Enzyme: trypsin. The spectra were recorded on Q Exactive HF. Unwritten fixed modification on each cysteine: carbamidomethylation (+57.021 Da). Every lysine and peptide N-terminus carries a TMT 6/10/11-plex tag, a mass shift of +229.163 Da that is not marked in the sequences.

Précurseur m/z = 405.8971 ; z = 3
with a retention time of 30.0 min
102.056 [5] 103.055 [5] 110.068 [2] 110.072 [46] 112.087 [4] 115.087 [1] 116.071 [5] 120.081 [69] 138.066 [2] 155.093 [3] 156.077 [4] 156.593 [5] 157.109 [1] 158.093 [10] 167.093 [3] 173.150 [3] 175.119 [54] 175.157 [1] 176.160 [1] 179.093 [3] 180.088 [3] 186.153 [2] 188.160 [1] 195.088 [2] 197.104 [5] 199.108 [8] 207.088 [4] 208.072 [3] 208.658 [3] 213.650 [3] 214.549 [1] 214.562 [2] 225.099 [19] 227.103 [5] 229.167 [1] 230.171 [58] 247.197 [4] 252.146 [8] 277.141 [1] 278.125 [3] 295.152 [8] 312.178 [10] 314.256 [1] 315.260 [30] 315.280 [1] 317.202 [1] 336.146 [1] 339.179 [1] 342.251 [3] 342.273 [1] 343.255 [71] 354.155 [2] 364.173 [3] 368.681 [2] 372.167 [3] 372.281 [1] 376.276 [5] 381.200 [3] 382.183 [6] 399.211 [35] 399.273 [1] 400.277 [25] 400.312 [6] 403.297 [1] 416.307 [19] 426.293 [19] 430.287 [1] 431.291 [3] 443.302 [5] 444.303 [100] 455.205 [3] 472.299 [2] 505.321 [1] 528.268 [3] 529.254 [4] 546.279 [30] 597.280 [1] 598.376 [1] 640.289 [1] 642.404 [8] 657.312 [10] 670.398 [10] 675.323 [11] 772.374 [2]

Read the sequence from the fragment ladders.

The precursor sits at m/z 405.8971 with charge 3+, so the neutral mass is 1214.669 Da.

Series: y; read from: C-terminus; start: water plus a proton (19.018):
y1 175.119: +156.101 = R
y2 312.178: +137.059 = H
y3 399.211: +87.033 = S
y4 546.279: +147.068 = F
y5 675.323: +129.044 = E
y6 772.374: +97.051 = P
Final y -> MH+: 443.30 = maybe L/I + T, after taking off the terminal +229.16; order not shown

The b series goes from the N-terminus, and its starting value is a proton (1.007):
b1 343.255: +342.248 = L/I with the terminal +229.16
b2 444.303: +101.048 = T
b4 670.398: +226.095 = maybe E + P; order not shown

Assigned peptide LTPEFSHR, theoretical mass 1214.661 Da. The masses do not tell L from I, so that choice is not read from the ladders.

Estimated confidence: confident
Peak assignments: 102.056 is Imm-E | 110.072 is Imm-H | 112.087 is Imm-R-NH3 | 120.081 is Imm-F | 156.593 is y2^2+ | 157.109 is y1-H2O | 158.093 is y1-NH3 | 175.119 is y1 | 197.104 is internal SH-CO | 199.108 is internal TP | 207.088 is internal SH-H2O | 225.099 is internal SH | 227.103 is internal PE | 230.171 is intact tag | 295.152 is y2-NH3 | 312.178 is y2 | 315.260 is a1 | 343.255 is b1 | 354.155 is internal FSH-H2O | 372.167 is internal FSH | 381.200 is y3-H2O | 382.183 is y3-NH3 | 399.211 is y3 | 416.307 is a2 | 426.293 is b2-H2O | 444.303 is b2 | 528.268 is y4-H2O | 529.254 is y4-NH3 | 546.279 is y4 | 642.404 is a4 | 657.312 is y5-H2O | 670.398 is b4 | 675.323 is y5 | 772.374 is y6